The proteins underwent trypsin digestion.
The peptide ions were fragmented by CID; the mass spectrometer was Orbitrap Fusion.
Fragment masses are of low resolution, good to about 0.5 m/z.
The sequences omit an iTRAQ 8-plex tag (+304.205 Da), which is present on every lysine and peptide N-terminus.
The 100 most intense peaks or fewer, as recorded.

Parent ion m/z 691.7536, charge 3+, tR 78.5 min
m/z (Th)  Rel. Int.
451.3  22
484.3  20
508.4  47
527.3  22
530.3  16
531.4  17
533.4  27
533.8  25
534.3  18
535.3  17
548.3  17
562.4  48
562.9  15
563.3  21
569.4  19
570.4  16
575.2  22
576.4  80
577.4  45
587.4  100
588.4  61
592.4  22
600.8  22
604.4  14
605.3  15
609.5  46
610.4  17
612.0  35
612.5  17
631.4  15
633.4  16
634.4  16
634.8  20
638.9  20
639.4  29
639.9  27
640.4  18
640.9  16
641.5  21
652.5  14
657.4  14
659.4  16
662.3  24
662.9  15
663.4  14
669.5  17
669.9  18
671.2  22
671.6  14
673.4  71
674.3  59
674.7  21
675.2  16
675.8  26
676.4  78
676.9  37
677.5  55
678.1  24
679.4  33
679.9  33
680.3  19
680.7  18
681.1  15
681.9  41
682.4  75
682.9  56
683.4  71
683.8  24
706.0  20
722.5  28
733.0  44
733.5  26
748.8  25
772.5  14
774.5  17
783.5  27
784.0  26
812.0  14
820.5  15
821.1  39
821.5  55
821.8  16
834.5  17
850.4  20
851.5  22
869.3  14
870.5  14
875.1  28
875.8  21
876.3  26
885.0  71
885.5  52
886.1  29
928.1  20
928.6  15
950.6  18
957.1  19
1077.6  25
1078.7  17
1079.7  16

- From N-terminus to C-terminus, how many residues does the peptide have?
  11 amino acid residues.

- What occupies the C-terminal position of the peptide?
  K, lysine.

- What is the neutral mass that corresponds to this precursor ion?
  2072.239 Da, from (m/z − 1.00728) × 3.

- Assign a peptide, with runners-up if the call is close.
  TKEGVVEITGK - confident

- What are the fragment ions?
  451.3 (y1), 508.4 (y2), 562.4 (b5^2+), 609.5 (y3), 610.4 (y3 isotope), 612.0 (b6^2+), 676.4 (b7^2+), 722.5 (y4), 733.0 (b8^2+), 783.5 (b9^2+), 812.0 (b10^2+), 834.5 (y10^2+ or y5-NH3), 851.5 (y5), 950.6 (y6)

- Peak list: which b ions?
  b5, b6, b7, b8, b9 and b10.

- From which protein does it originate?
  Heat shock protein beta-1 (Hspb1, P42930), residues 117 to 127.